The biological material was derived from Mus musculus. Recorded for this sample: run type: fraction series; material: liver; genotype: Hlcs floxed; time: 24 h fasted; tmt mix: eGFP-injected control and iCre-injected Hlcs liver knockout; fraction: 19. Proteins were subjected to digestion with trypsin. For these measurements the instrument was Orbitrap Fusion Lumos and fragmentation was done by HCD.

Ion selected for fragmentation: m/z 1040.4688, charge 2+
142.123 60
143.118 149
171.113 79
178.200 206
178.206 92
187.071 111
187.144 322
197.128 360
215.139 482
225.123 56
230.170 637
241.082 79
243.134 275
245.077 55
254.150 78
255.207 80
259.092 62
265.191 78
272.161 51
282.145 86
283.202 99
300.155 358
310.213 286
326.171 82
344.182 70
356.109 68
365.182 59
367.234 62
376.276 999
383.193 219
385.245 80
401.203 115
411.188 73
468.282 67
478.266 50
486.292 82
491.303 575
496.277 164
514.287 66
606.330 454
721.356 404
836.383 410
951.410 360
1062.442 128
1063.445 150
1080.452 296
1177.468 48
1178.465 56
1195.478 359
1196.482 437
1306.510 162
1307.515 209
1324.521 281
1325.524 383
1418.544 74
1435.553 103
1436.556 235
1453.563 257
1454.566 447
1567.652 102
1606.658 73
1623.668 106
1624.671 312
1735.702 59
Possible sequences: {"LTLEGLEEDEDDDDDK[TMT6plex]": 0.99}
Molecular formula: C82[13C]4H135N18[15N]O40 | Calculated mass: 2078.9218 Da | Cleavages seen: 13 of 15 | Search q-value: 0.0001 | Protein's organism: Mus musculus | Observed mass: 2078.923 Da
Assigned peaks:
mz,ion
376.276,y1
230.170,intact tag
491.303,y2
215.139,b2
606.330,y3
1454.566,y10 isotope
1196.482,y8 isotope
836.383,y5
721.356,y4
1325.524,y9 isotope
197.128,b2-H2O
951.410,y6
1195.478,y8
300.155,int(LEG)
187.144,a2
1080.452,y7
310.213,b3-H2O
1324.521,y9
243.134,int(LE)
1453.563,y10
1307.515,y9-H2O isotope
496.277,b5-H2O
1306.510,y9-H2O
1063.445,y7-H2O isotope
143.118,int(GL-CO)
1062.442,y7-H2O
401.203,int(TLEG)
187.071,int(EG)
1623.668,y12
1435.553,y10-H2O
282.145,int(LEG-H2O)
486.292,a5
326.171,int(TLE-H2O)
171.113,int(GL)
241.082,int(EE-H2O)
344.182,int(TLE)
514.287,b5
259.092,int(EE)
1178.465,y8-H2O isotope
225.123,int(LE-H2O)
245.077,int(ED)
1177.468,y8-H2O